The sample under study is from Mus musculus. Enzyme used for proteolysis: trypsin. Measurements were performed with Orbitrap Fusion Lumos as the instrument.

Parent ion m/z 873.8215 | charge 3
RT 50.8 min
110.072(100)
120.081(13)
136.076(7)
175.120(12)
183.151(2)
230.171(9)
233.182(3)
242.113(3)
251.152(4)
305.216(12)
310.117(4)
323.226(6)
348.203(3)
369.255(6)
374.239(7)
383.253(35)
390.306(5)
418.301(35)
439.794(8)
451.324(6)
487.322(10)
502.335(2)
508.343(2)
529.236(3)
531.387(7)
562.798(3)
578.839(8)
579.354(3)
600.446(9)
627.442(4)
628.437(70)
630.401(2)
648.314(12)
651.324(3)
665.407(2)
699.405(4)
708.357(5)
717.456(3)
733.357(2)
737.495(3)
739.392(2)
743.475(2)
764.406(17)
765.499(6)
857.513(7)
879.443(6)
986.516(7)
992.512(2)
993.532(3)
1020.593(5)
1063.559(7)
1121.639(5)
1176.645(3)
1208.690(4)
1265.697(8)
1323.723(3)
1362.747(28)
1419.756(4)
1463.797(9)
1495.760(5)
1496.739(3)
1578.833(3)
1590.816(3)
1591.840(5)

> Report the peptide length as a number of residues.
20 residues in total.

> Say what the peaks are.
m/z 175.120: y1 +R
m/z 502.335: y4 +ILT
m/z 630.401: y5 +Q
m/z 743.475: y6 +L
m/z 857.513: y7 +N
m/z 1020.593: y8 +Y
m/z 1121.639: y9 +T
m/z 1208.690: y10 +S
m/z 1265.697: y11 +G
m/z 1362.747: y12 +P
m/z 1463.797: y13 +T
m/z 1578.833: y14 +D
m/z 418.301: b1 +(tmtpro)-L
m/z 628.437: b3 +PL
m/z 765.499: b4 +H
m/z 383.253: b4++
m/z 439.794: b5++ +L
m/z 578.839: b7++ +YD
m/z 986.516: b15-H2O++
m/z 390.306: a1
m/z 600.446: a3
m/z 242.113: internal PGS
m/z 251.152: internal LH
m/z 348.203: internal PLH
m/z 110.072: imm. H
m/z 136.076: imm. Y
m/z 305.216: tag ion

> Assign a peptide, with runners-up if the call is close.
1) (tmtpro)-LPLHLYDTPGSTYNLQILTR [confident]